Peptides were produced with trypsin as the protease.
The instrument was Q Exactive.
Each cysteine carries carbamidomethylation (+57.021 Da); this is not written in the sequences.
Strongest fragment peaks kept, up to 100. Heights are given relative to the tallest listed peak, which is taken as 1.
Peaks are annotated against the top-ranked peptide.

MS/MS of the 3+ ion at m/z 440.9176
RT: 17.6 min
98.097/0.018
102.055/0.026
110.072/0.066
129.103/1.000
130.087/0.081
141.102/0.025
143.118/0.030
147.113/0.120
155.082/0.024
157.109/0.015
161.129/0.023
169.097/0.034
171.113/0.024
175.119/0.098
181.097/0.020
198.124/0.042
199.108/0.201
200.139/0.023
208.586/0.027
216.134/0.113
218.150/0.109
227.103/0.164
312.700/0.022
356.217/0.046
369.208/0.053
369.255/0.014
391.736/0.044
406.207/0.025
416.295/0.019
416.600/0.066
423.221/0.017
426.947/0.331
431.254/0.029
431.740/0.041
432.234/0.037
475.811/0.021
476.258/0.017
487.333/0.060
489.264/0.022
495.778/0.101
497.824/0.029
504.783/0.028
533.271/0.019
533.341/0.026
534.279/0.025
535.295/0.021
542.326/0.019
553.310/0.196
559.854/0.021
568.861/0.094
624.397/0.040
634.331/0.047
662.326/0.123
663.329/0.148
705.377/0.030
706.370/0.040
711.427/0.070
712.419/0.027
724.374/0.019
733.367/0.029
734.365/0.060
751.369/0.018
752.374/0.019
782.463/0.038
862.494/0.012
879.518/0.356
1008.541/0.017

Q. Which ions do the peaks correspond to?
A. 175.119 -> y1 +R, 416.295 -> y3 +LK, 487.333 -> y4 +A, 624.397 -> y5 +H, 312.700 -> y5^2, 711.427 -> y6 +S, 356.217 -> y6^2, 782.463 -> y7 +A, 391.736 -> y7^2, 879.518 -> y8 +P, 504.783 -> y9^2 +E, 553.310 -> y10^2 +P, 369.208 -> y10^3, 216.134 -> b2 +SK, 157.109 -> y1-18, 200.139 -> y3-17^2, 862.494 -> y8-17, 431.254 -> y8-18^2, 495.778 -> y9-18^2, 198.124 -> b2-18, 199.108 -> b2-17, 102.055 -> imm(E), 110.072 -> imm(H)

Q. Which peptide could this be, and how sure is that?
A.
- SKPEPASHALKR	very high, 98%